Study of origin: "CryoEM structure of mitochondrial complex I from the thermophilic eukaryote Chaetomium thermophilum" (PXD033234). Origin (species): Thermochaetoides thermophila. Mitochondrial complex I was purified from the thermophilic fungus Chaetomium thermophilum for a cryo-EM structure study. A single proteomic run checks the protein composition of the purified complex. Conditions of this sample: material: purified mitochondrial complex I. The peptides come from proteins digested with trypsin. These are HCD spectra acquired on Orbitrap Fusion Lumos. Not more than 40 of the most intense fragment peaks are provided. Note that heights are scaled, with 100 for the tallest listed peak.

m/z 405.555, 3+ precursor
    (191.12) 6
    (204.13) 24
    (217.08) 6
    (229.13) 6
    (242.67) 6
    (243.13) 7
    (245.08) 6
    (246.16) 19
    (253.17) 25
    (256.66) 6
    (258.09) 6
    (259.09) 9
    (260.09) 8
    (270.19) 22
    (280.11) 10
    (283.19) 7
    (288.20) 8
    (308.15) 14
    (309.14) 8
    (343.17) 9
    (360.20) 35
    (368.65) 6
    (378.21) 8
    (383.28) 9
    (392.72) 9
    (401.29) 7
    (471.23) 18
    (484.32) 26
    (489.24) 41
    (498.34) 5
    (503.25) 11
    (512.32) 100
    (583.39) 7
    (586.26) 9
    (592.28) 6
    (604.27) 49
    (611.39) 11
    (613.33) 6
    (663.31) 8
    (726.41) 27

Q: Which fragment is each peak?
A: 246.16 y2 +AR, 360.20 y3 +N, 489.24 y4 +E, 604.27 y5 +D, 270.19 b2 +IR, 383.28 b3 +L, 512.32 b4 +E, 256.66 b4²⁺, 611.39 b5 +V, 726.41 b6 +D, 229.13 y2-NH3, 343.17 y3-NH3, 471.23 y4-H2O, 586.26 y5-H2O, 253.17 b2-NH3, 484.32 a4, 583.39 a5, 217.08 internal DE-CO, 243.13 internal LE, 245.08 internal DE

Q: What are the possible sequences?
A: IRLEVDENAR, probability 99%